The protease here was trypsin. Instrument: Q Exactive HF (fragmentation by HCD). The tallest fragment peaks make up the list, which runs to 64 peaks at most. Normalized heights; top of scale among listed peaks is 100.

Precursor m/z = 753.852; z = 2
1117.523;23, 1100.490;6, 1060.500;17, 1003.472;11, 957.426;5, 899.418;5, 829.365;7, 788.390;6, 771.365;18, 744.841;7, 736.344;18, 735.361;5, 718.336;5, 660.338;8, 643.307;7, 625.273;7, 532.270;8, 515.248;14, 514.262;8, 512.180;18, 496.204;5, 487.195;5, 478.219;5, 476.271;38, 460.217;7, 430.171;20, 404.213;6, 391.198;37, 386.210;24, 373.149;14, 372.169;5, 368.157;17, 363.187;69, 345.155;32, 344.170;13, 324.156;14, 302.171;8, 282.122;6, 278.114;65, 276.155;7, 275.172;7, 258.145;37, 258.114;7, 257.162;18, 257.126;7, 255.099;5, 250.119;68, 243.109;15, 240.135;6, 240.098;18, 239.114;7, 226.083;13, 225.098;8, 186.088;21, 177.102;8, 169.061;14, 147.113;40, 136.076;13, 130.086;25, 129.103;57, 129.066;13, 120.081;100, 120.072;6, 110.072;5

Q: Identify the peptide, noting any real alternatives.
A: QGGFGGSQQQQEQK [0.99]

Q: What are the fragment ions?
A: 147.113 y1, 275.172 y2, 404.213 y3, 532.270 y4, 660.338 y5, 788.390 y6, 1003.472 y8, 1060.500 y9, 1117.523 y10, 186.088 b2, 243.109 b3, 129.103 y1-H2O, 130.086 y1-NH3, 257.162 y2-H2O, 258.145 y2-NH3, 514.262 y4-H2O, 515.248 y4-NH3, 643.307 y5-NH3, 771.365 y6-NH3, 899.418 y7-NH3, 1100.490 y10-NH3, 169.061 b2-NH3, 225.098 b3-H2O, 226.083 b3-NH3, 372.169 b4-H2O, 373.149 b4-NH3, 430.171 b5-NH3, 487.195 b6-NH3, 829.365 b9-H2O, 957.426 b10-H2O, 744.841 p-H2O 2+, 257.126 internal-QQ, 120.081 Imm-F